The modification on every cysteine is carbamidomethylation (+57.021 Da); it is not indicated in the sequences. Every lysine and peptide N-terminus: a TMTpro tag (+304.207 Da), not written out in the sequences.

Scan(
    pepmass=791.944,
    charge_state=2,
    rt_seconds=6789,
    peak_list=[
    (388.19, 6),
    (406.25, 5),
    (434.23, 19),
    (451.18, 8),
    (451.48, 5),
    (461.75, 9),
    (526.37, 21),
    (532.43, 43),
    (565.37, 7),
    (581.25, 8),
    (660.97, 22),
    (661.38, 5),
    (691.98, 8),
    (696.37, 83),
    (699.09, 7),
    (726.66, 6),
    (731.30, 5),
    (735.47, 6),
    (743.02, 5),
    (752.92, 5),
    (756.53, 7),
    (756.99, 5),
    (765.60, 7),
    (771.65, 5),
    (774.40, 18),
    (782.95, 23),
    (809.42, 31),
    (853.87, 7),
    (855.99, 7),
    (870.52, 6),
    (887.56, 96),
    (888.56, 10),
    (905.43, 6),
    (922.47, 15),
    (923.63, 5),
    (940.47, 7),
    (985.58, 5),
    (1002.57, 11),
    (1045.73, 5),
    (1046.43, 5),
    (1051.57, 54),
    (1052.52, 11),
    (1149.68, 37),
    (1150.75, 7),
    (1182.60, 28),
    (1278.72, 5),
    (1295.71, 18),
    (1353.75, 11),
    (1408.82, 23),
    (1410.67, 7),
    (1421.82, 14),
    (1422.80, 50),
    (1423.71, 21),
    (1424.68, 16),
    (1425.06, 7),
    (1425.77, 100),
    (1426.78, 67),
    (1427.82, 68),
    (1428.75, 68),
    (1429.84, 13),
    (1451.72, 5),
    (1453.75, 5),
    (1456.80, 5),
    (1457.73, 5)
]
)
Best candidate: EFDLLEMLLR, 0.99
PTMs: only the fixed ones
Elemental formula: C66[13C]7H120N14[15N]2O20S
Theoretical neutral mass: 1581.8761 Da
Share of listed intensity explained: 47%
Cleavages seen: 9 of 9
Precursor neutral mass: 1581.873 Da
Annotation: 887.56 -> y7 | 696.37 -> b3 | 1051.57 -> b6 | 532.43 -> y4 | 1149.68 -> y9 | 809.42 -> b4 | 1182.60 -> b7 | 782.95 -> precursor-H2O(2+) | 1408.82 -> b9 | 434.23 -> b1 | 1295.71 -> b8 | 774.40 -> y6 | 922.47 -> b5 | 1052.52 -> b6 M+1 | 1002.57 -> y8 | 888.56 -> y7 M+1 | 581.25 -> b2 | 1150.75 -> y9 M+1 | 756.53 -> y6-H2O | 870.52 -> y7-NH3 | 661.38 -> y5 | 406.25 -> a1 | 985.58 -> y8-NH3 | 923.63 -> b5 M+1

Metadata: Species: Streptomyces formicae. Recorded for this sample: material: whole-cell biomass; medium: SFM agar; time: 5 days growth. The peptides result from digestion with trypsin. How were the spectra acquired? On Orbitrap Eclipse, using CID. Low-resolution MS/MS; allow 0.5 m/z on fragment masses.